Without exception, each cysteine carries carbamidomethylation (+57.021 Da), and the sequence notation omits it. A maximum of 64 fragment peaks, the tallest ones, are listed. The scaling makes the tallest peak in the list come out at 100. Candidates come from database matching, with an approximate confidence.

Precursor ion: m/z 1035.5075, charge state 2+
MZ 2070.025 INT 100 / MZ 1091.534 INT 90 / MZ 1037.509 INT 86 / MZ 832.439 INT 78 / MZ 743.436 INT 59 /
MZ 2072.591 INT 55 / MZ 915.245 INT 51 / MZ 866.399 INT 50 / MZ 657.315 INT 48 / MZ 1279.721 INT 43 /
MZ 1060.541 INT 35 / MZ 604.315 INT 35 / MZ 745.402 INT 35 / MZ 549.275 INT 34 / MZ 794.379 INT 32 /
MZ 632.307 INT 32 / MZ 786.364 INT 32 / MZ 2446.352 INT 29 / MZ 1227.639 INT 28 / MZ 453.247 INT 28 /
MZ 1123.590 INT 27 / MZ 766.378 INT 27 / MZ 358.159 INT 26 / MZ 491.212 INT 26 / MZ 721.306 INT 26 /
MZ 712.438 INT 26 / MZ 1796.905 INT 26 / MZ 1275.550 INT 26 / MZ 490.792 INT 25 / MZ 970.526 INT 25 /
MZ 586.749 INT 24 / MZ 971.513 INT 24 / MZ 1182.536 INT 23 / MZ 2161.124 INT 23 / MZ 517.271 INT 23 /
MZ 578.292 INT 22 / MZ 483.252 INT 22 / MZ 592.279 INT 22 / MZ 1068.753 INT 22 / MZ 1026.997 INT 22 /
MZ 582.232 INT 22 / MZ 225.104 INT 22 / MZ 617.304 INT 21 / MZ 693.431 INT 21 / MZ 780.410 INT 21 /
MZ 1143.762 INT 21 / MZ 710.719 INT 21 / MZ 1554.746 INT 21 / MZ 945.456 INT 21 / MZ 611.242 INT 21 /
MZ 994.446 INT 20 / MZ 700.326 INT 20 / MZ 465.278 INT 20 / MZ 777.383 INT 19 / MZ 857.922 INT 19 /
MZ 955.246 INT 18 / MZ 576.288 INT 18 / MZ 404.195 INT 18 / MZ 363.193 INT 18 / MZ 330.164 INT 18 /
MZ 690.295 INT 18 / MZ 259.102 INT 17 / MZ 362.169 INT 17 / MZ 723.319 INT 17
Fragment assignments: 363.193 -> y3, 549.275 -> y4, 745.402 -> y6, 832.439 -> y7, 1091.534 -> y9, 777.383 -> y13++, 517.271 -> b4, 604.315 -> b5, 866.399 -> b7, 1060.541 -> b9-H2O, 1026.997 -> prec-NH3++, 2070.025 -> prec
Possible peptides:
* FQIQSFDIVCSPVWTSR | 98%
PTMs: only the fixed ones
Formula: C94H140N24O27S
Monoisotopic mass: 2069.0040 Da
Precursor mass error: -1.7 ppm
Share of listed intensity explained: 28%
Backbone bonds with an ion: 8 of 16
Specificity: one end was not made by the enzyme
Residues the ladder does not order: F1-Q4, F6-D7, V9-C10, P12-V13, T15-R17

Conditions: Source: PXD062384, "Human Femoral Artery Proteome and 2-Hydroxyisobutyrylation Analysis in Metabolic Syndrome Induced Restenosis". Derived from Homo sapiens. The sample was digested using trypsin. The data come from timsTOF Pro. The software merged each recognised isotope cluster into one peak at charge 1.